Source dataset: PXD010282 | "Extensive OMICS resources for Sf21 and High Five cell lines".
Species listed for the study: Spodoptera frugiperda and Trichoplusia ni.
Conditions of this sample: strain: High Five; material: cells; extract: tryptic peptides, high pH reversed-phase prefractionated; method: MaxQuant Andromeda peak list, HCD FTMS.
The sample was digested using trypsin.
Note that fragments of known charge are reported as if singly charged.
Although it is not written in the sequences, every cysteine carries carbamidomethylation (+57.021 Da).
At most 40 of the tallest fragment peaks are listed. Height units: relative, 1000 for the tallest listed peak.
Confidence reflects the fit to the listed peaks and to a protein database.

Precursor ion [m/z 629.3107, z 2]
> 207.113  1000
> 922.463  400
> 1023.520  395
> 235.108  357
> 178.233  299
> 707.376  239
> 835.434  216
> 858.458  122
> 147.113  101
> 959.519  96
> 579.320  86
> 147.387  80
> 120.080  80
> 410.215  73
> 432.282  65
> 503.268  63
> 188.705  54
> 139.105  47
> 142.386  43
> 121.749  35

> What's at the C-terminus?
Lysine, symbol K.

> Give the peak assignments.
147.11 y1 +K | 432.28 y4 +TAL | 579.32 y5 +M(+15.99) | 707.38 y6 +Q | 835.43 y7 +Q | 922.46 y8 +S | 1023.52 y9 +T | 235.11 b2 +SF | 959.52 y9-CH4SO | 207.11 a2 | 120.08 imm. F

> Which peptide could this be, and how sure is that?
SFTSQQM(+15.99)TALK
How sure: very strong, 99%
Could also be: none found

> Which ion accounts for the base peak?
At m/z 207.113: a2, corresponding to the first 2 residues (SF), charge 1+, minus CO.

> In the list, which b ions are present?
b2.